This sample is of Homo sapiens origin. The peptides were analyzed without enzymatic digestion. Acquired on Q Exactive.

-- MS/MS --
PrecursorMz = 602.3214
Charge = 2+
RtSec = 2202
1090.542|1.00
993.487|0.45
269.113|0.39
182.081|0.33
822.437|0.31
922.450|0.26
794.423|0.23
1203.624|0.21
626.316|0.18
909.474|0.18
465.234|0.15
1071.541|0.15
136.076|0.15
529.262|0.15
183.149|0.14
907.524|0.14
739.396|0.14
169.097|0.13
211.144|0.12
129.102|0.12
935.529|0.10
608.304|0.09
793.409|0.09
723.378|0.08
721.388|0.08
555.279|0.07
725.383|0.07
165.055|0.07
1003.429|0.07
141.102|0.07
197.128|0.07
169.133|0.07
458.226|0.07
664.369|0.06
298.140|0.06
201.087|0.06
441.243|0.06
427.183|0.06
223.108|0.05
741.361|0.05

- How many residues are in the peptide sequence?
  Peptide length = 11 residues.

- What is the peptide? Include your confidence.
  1. LPAEEKAPVSY (confidence 99%)

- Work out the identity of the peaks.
  182.081: y1+
269.113: y2+
465.234: y4+
664.369: y6+
793.409: y7+
922.450: y8+
993.487: y9+
1090.542: y10+
211.144: b2+
739.396: b7+
935.529: b9+
721.388: b7-H2O+
183.149: a2+
907.524: a9+
1203.624: precursor+
141.102: internal PA-CO
169.097: internal PA
169.133: internal PV-CO
197.128: internal PV
201.087: internal AE
298.140: internal PAE
427.183: internal PAEE
458.226: internal AEEK
555.279: internal PAEEK
626.316: internal PAEEKA
136.076: immonium Y

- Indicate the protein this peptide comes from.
  Negative elongation factor B (NELFB, Q8WX92), residues 393 to 403.